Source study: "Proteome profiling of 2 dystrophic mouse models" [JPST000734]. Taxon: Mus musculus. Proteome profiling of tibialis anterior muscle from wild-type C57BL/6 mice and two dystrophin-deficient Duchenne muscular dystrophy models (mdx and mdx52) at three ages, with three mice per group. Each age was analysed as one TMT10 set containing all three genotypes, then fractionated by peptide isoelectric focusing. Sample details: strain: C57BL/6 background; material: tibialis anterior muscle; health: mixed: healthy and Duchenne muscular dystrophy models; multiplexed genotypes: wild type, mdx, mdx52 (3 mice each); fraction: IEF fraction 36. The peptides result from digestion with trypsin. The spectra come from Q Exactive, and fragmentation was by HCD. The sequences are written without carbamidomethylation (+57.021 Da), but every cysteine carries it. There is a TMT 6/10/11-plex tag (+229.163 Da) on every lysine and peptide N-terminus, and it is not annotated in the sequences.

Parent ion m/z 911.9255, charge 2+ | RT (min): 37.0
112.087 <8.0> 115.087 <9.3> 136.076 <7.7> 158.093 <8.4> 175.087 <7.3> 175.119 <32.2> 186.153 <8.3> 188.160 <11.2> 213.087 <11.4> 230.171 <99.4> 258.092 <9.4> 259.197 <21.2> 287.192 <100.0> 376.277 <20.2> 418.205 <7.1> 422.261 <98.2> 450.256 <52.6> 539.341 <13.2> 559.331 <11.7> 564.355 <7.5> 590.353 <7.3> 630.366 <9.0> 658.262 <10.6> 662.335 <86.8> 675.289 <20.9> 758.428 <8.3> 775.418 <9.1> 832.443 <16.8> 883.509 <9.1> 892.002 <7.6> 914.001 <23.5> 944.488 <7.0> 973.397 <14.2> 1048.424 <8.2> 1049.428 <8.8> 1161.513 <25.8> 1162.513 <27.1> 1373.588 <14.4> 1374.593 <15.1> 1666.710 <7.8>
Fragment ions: 175.119 y(1) +R, 418.205 y(4) +GGE, 675.289 y(6) +PC, 1048.424 y(9) +GW(+15.99)N, 1161.513 y(10) +I, 1373.588 y(12) +PD, 287.192 b(1) +G, 450.256 b(2) +Y, 662.335 b(4) +PD, 775.418 b(5) +I, 832.443 b(6) +G, 158.093 y(1)-NH3, 658.262 y(6)-NH3, 973.397 y(8)-H2O, 259.197 a(1), 422.261 a(2), 213.087 PD internal, 258.092 PC internal, 112.087 Imm-R-NH3, 136.076 Imm-Y, 230.171 cleaved tag, 1049.428 y(9) isotope, 1162.513 y(10) isotope, 1374.593 y(12) isotope
Proposed sequence: GYPDIGW(+15.99)NPCGGER (prob. 0.75); something else (prob. 0.25)
Observed mass: 1821.836 Da